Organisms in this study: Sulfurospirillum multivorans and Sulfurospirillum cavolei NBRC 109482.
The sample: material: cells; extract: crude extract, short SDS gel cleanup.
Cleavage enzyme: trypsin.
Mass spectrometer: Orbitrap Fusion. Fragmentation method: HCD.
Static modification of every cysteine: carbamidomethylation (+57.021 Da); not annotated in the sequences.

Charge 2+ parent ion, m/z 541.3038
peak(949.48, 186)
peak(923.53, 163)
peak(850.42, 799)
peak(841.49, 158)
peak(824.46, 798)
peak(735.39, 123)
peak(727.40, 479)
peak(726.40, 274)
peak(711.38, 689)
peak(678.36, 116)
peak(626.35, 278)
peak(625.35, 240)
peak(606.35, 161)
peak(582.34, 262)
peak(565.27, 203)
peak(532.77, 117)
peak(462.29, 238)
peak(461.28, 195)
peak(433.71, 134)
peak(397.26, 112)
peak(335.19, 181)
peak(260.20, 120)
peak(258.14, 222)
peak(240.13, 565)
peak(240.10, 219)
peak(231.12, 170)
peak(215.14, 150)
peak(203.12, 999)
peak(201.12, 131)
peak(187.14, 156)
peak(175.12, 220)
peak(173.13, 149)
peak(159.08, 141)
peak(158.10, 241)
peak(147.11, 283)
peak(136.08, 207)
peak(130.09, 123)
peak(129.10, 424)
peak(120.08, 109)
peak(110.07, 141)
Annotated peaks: y1 +K 147.11, y2 +I 260.20, y3 +H 397.26, y5 +NA 582.34, y6 +E 711.38, y7 +L 824.46, y8 +V 923.53, b2 +GT 159.08, b3 +V 258.14, y1-H2O 129.10, y1-NH3 130.09, b3-H2O 240.13, H immonium 110.07
Proposed peptide: GTVLENAHIK
Chance of being right: 0.99
Alternative assignments: none found
Calculated mass: 1080.5928 Da
Precursor error: +0.3 ppm
Share of listed intensity explained: 38%
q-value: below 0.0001
Protein match: Bifunctional protein GlmU (glmU, A0AA86DXZ7)
Protein positions: 278-287
Species: Sulfurospirillum multivorans
Precursor neutral mass: 1080.593 Da
Likely also present: MVDEGTISTK, 2+, precursor 540.77. Ions: b2 231.12, y3 335.19, y6 606.35, y7 735.39, y8 850.42, y9 949.48